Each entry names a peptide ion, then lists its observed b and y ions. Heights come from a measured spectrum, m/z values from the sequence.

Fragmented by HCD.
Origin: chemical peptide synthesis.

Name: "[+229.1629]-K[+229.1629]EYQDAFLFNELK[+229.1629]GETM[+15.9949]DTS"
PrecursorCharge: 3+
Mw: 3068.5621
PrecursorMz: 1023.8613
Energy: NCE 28
mz: [207.098, 294.218, 358.739, 440.271, 469.160, 504.300, 561.813, 570.208, 587.428, 597.332, 613.810, 670.866, 678.332, 727.408, 735.353, 756.272, 800.942, 808.887, 857.964, 922.485, 979.027, 1007.593, 1113.530, 1122.620, 1157.656, 1186.167, 1193.657, 1226.614, 1250.688, 1301.212, 1340.725, 1355.656, 1453.809, 1469.699, 1616.768]
i: [3, 2, 8, 5, 7, 7, 94, 17, 3, 39, 3, 97, 3, 100, 3, 16, 53, 5, 29, 44, 17, 5, 17, 9, 43, 5, 6, 13, 14, 6, 5, 6, 5, 9, 5]
ann: ["y2", "b1++", "b2++", "b3++", "y4", "b4++", "b5++", "y5", "b1", "b6++", "y9++", "b7++", "y10++", "b8++", "y11++", "y7", "b9++", "y12++", "b10++", "b11++", "b12++", "b4", "y8", "b5", "b13++", "b14++", "b6", "y9", "b15++", "b16++", "b7", "y10", "b8", "y11", "y12"]

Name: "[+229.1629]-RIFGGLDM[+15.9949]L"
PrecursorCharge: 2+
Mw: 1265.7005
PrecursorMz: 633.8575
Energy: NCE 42
mz: [132.102, 279.137, 352.226, 380.737, 386.271, 437.279, 494.793, 499.355, 568.310, 646.424, 703.445, 760.467, 873.551, 988.578]
i: [5, 2, 2, 8, 7, 6, 100, 1, 2, 1, 1, 7, 3, 12]
ann: ["y1", "y2", "b4++", "b5++", "b1", "b6++", "b7++", "b2", "b8++", "b3", "b4", "b5", "b6", "b7"]

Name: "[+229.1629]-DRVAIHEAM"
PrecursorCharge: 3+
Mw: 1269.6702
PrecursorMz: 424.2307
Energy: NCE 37
mz: [150.058, 221.095, 251.153, 300.687, 336.206, 345.197, 392.748, 461.277, 501.298, 525.798, 600.367, 671.404, 784.488, 921.547]
i: [32, 7, 7, 3, 38, 7, 68, 100, 3, 18, 3, 19, 31, 2]
ann: ["y1", "y2", "b2++", "b3++", "b4++", "b1", "b5++", "b6++", "b2", "b7++", "b3", "b4", "b5", "b6"]

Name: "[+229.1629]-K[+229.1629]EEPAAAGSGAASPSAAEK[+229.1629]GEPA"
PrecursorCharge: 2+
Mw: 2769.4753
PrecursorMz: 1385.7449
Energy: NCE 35
mz: [187.108, 587.428, 714.398, 716.471, 730.430, 749.917, 793.433, 845.513, 859.472, 930.509, 942.566, 956.512, 1001.547, 1013.603, 1084.640, 1088.578, 1155.677, 1185.631, 1199.663, 1212.699, 1228.173, 1272.663, 1292.695, 1299.731, 1341.221, 1343.700, 1356.752, 1427.789, 1471.759, 1498.827, 1585.859, 1615.812, 1686.850]
i: [3, 45, 6, 44, 41, 4, 6, 85, 20, 18, 7, 3, 11, 22, 29, 3, 24, 55, 30, 9, 25, 21, 100, 8, 4, 10, 7, 12, 5, 16, 15, 6, 5]
ann: ["y2", "b1", "b11++", "b2", "y5", "b12++", "b13++", "b3", "y6", "y7", "b4", "b17++", "y8", "b5", "b6", "y9", "b7", "y10", "b19++", "b8", "b20++", "y11", "b21++", "b9", "b22++", "y12", "b10", "b11", "y14", "b12", "b13", "y16", "y17"]

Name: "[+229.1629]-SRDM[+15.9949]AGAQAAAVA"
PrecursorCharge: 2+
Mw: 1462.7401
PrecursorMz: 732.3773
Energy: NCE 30
mz: [189.123, 467.734, 531.764, 567.282, 588.330, 602.801, 638.319, 687.854, 934.461, 1062.520, 1133.557, 1204.594, 1275.631]
i: [7, 1, 11, 22, 6, 58, 100, 37, 1, 1, 1, 2, 4]
ann: ["y2", "b7++", "b8++", "b9++", "b3", "b10++", "b11++", "b12++", "b7", "b8", "b9", "b10", "b11"]

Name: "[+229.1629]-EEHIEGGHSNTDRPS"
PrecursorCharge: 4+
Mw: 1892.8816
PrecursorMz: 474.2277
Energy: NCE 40
mz: [203.103, 313.161, 359.204, 369.703, 373.519, 434.224, 457.210, 462.735, 474.227, 488.255, 491.246, 514.231, 559.775, 575.278, 578.753, 603.291, 625.314, 689.321, 738.398, 776.353, 867.441, 981.484]
i: [24, 47, 53, 6, 4, 5, 7, 8, 19, 100, 18, 3, 3, 23, 3, 3, 72, 22, 5, 28, 3, 5]
ann: ["y2", "b3++", "y3", "b4++", "b8+++", "b5++", "y8++", "b6++", "b11+++", "b2", "b7++", "y10++", "b8++", "y5", "y11++", "b9++", "b3", "y6", "b4", "y7", "b5", "b7"]

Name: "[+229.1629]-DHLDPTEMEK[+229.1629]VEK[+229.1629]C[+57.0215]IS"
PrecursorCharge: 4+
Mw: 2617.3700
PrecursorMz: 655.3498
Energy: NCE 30
mz: [110.071, 241.632, 298.174, 345.197, 355.687, 404.214, 454.737, 482.256, 519.259, 552.289, 584.779, 595.340, 637.011, 649.300, 661.399, 710.367, 725.921, 736.422, 747.411, 791.441, 855.962, 865.465, 906.486, 955.012, 964.534, 1012.526]
i: [2, 4, 6, 4, 100, 2, 4, 23, 12, 7, 3, 6, 34, 4, 10, 45, 13, 9, 3, 21, 18, 6, 15, 48, 4, 8]
ann: ["imm H", "b2++", "b3++", "b1", "b4++", "b5++", "b6++", "b2", "b7++", "b10+++", "b8++", "b3", "y12+++", "b9++", "y7++", "b4", "y8++", "y4", "b13+++", "y9++", "y10++", "y5", "y11++", "y12++", "y6", "y13++"]

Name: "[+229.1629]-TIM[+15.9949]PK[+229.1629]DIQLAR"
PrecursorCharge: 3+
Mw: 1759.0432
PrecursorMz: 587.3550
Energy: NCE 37
mz: [175.119, 246.156, 331.218, 359.240, 444.302, 487.299, 523.328, 580.841, 585.364, 591.337, 600.383, 637.383, 701.412, 715.410, 757.954, 793.473, 1169.720]
i: [93, 8, 31, 8, 32, 7, 4, 29, 46, 12, 100, 8, 20, 16, 7, 11, 7]
ann: ["y1", "y2", "b1", "y3", "b2", "y4", "b5++", "b6++", "y8++", "b3", "y5", "b7++", "b8++", "y6", "b9++", "b10++", "y8"]